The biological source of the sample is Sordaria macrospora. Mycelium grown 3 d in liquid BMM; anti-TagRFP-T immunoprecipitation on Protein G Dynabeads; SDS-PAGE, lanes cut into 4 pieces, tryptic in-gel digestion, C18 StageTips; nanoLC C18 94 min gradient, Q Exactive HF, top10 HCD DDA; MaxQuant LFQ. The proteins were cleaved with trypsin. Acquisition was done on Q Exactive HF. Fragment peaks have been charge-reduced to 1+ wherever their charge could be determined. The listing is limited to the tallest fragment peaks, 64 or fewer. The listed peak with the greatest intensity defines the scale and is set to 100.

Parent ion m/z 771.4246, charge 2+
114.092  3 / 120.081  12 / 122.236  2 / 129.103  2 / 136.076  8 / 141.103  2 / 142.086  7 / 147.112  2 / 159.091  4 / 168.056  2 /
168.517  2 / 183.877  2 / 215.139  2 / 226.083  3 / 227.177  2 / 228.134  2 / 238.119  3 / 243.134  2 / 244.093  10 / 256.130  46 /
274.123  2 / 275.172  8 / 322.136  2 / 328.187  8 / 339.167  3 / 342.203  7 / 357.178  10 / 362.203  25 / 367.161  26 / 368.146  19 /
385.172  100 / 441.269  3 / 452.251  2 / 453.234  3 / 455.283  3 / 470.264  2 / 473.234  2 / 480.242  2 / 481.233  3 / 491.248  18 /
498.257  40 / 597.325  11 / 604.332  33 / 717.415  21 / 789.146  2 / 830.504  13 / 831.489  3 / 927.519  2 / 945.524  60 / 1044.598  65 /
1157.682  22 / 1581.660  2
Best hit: [Formyl]-LNELVDIIIESGAK
Confidence: 0.75
Ion assignments:
114.092  3 a1 / 120.081  12 unassigned / 122.236  2 unassigned / 129.103  2 y1-H2O / 136.076  8 unassigned / 141.103  2 unassigned / 142.086  7 b1 / 147.112  2 y1 / 159.091  4 unassigned / 168.056  2 unassigned /
168.517  2 unassigned / 183.877  2 unassigned / 215.139  2 int(EL-CO) / 226.083  3 int(NE-H2O) / 227.177  2 int(II) / 228.134  2 a2 / 238.119  3 b2-H2O / 243.134  2 int(EL) / 244.093  10 int(NE) / 256.130  46 b2 /
274.123  2 unassigned / 275.172  8 y3 / 322.136  2 unassigned / 328.187  8 int(LVD) / 339.167  3 unassigned / 342.203  7 int(ELV) / 357.178  10 a3 / 362.203  25 y4 / 367.161  26 b3-H2O / 368.146  19 b3-NH3 /
385.172  100 b3 / 441.269  3 int(LVDI) / 452.251  2 unassigned / 453.234  3 unassigned / 455.283  3 int(DIII) / 470.264  2 a4 / 473.234  2 y5-H2O / 480.242  2 b4-H2O / 481.233  3 b4-NH3 / 491.248  18 y5 /
498.257  40 b4 / 597.325  11 b5 / 604.332  33 y6 / 717.415  21 y7 / 789.146  2 unassigned / 830.504  13 y8 / 831.489  3 unassigned / 927.519  2 y9-H2O / 945.524  60 y9 / 1044.598  65 y10 /
1157.682  22 y11 / 1581.660  2 unassigned